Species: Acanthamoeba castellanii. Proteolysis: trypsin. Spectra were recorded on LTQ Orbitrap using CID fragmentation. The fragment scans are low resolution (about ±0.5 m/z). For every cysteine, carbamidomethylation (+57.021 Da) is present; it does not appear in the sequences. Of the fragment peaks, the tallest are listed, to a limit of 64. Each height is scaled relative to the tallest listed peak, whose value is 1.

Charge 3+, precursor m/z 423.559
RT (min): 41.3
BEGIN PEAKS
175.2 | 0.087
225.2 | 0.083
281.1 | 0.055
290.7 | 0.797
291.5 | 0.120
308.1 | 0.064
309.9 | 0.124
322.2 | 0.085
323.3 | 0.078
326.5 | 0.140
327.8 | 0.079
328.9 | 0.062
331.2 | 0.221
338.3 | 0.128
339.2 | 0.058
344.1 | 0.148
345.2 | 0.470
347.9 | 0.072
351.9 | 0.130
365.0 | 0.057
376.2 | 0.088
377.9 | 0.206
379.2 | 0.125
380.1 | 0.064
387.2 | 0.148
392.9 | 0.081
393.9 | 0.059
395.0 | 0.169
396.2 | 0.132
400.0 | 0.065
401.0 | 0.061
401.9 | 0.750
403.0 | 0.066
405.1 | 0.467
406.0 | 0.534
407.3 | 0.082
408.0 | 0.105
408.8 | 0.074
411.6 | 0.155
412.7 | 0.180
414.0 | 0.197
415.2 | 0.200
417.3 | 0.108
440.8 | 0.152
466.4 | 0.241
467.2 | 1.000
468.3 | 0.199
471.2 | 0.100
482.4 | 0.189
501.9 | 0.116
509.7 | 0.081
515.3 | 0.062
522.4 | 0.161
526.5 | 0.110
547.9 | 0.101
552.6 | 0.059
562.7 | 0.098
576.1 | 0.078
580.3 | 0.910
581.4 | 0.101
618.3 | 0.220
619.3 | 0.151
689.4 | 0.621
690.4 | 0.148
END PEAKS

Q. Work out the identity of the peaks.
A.
| m/z | ion |
|---|---|
| 175.2 | y(1) |
| 290.7 | y(4)²⁺ |
| 309.9 | b(5)²⁺ |
| 338.3 | y(2) or b(3)-H2O |
| 345.2 | b(6)²⁺ |
| 400.0 | y(6)²⁺ |
| 401.9 | b(7)²⁺ |
| 466.4 | b(8)²⁺ |
| 467.2 | y(3) |
| 468.3 | y(3) M+1 |
| 471.2 | b(4) |
| 547.9 | b(9)²⁺ |
| 580.3 | y(4) |
| 581.4 | y(4) M+1 |
| 618.3 | b(5) |
| 689.4 | b(6) |
| 690.4 | b(6) M+1 |

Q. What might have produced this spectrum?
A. KNLDFALEYR
Reliability: very high

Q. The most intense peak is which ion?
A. Peak at m/z 467.2, assigned y(3): the last 3 residues (EYR), charge 1+.

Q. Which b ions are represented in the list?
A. b4, b5, b6, b7, b8 and b9.

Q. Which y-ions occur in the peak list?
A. y1, y3, y4 and y6.